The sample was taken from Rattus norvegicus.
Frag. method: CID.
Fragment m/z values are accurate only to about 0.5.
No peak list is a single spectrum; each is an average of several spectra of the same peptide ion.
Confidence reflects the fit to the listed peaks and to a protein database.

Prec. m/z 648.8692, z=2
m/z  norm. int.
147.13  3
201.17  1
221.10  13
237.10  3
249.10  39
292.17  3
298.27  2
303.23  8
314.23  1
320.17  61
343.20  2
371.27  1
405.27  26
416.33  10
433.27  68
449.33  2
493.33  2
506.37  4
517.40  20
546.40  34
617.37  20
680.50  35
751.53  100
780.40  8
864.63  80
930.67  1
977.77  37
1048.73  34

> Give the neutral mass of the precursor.
Using (m/z − 1.00728) × 2, the mass is 1295.724 Da.

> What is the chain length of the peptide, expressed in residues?
Its length is 12 residues.

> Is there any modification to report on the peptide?
Yes, the peptide bears cyclisation to pyroglutamate on E1.

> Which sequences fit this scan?
1. E[Glu->pyro-Glu]HALLAYTLGVK [99%]

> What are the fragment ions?
y1 147.13, a2 221.10, b2 249.10, a3 292.17, y3 303.23, b3 320.17, a4 405.27, y4 416.33, b4 433.27, y5 517.40, b5 546.40, b6 617.37, y6 680.50, y7 751.53, b7 780.40, y8 864.63, y9 977.77, y10 1048.73